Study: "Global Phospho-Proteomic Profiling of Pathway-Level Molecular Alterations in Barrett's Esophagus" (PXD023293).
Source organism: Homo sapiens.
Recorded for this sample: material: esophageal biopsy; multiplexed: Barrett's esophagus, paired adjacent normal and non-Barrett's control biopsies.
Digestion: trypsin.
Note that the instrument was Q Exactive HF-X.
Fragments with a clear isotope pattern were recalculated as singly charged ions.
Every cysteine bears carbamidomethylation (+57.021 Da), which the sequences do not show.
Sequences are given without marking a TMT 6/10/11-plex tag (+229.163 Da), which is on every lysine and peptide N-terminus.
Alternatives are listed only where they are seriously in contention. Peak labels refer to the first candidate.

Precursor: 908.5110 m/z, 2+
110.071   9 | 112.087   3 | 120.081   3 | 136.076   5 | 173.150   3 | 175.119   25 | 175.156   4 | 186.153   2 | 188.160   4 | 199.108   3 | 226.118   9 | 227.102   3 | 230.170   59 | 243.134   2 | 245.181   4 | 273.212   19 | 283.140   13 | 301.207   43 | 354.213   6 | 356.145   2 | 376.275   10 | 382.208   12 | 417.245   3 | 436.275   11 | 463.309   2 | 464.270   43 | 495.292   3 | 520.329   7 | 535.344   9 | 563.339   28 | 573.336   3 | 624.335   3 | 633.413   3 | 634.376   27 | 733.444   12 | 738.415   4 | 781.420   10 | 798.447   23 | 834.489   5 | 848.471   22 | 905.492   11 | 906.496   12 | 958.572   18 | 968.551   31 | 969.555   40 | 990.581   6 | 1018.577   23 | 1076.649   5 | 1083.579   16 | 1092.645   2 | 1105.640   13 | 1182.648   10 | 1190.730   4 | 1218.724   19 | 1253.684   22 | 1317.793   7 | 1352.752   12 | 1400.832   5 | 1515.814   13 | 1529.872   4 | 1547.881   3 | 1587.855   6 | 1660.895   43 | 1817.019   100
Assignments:
ion	m/z
tag ion	230.170
b2	464.270
b1	301.207
y9	968.551
b3	563.339
b4	634.376
y1	175.119
y7	798.447
b8	1018.577
y12	1253.684
b6	848.471
a1	273.212
y10	1083.579
y14	1515.814
int(PQG)	283.140
b7 iso1	906.496
b5	733.444
y13	1352.752
int(PQGV)	382.208
a2	436.275
b7	905.492
y11	1182.648
y7-NH3	781.420
int(PQ)	226.118
a3	535.344
a8	990.581
Imm-Y	136.076
y5	573.336
int(PQGVLE)	624.335
int(PQGVL)	495.292
Imm-R-NH3	112.087
y3	417.245
int(LE)	243.134
Putative peptide: AYVAVDGIPQGVLER
Match probability: 99%
Other contenders: none close
Formula: C79[13C]4H135N20[15N]O24 | Backbone bonds with an ion: 11 of 14 | Organism: Homo sapiens | Order not fixed by the main ion series: P9-Q10, G11-V12, L13-E14